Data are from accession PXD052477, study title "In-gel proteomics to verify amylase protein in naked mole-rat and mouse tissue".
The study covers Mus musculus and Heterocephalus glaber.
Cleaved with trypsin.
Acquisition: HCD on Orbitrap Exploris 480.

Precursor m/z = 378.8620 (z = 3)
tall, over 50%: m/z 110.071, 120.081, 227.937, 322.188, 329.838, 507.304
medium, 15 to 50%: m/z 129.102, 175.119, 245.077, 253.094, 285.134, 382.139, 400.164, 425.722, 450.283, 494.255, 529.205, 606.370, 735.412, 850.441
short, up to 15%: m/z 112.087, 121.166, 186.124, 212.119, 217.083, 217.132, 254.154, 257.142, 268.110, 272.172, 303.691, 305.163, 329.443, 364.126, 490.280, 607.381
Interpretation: FHDEVGKFR [confident]
Modified residues: none | Chemical formula: C52H75N15O14 | Error: +2.1 ppm | Precursor neutral mass: 1133.564 Da | Order not fixed by the main ion series: none
Peak annotations: 110.071 = imm H; 112.087 = imm R-NH3; 120.081 = imm F; 175.119 = y1; 186.124 = int. GK; 217.083 = int. DE-CO; 217.132 = y3-NH3(2+); 245.077 = int. DE; 253.094 = int. HD; 254.154 = y4(2+); 257.142 = a2; 285.134 = b2; 303.691 = y5(2+); 305.163 = y2-NH3; 322.188 = y2; 329.838 = y8(3+); 364.126 = int. HDE-H2O; 382.139 = int. HDE; 400.164 = b3; 425.722 = y7(2+); 450.283 = y3; 490.280 = y4-NH3; 494.255 = y8(2+); 507.304 = y4; 529.205 = b4; 606.370 = y5; 735.412 = y6; 850.441 = y7